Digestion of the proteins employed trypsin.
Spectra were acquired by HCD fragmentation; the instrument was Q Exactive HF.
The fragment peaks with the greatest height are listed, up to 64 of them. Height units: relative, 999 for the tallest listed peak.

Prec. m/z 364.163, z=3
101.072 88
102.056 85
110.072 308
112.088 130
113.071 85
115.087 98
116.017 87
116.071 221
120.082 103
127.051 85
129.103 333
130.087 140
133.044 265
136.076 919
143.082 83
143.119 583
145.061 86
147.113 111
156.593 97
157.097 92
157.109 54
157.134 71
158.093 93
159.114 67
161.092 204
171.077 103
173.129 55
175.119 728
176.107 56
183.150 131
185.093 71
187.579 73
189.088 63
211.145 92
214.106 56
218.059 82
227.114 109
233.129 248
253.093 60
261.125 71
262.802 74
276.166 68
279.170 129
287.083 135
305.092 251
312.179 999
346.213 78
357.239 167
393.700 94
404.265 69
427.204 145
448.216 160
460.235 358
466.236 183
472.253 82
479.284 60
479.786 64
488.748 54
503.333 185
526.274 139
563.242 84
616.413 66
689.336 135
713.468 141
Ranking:
1. C[Carbamidomethyl]GSPYVDHR [high]
Elemental formula: C45H67N15O15S; Calculated monoisotopic mass: 1089.4662 Da; Cleavages seen: 7 of 8; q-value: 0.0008; Measured neutral mass: 1089.467 Da; Order not fixed by the main ion series: C1-G2
Ions assigned: 175.119 is y1 +R | 312.179 is y2 +H | 156.593 is y2++ | 427.204 is y3 +D | 214.106 is y3++ | 526.274 is y4 +V | 689.336 is y5 +Y | 393.700 is y6++ +P | 262.802 is y6+++ | 218.059 is b2 +C[Carbamidomethyl]G | 305.092 is b3 +S | 157.109 is y1-H2O | 158.093 is y1-NH3 | 287.083 is b3-H2O | 133.044 is a1 | 127.051 is int GS-H2O | 145.061 is int GS | 157.097 is int SP-CO | 185.093 is int SP | 233.129 is int PY-CO | 253.093 is int DH | 261.125 is int PY | 110.072 is Imm-H | 112.088 is Imm-R-NH3 | 136.076 is Imm-Y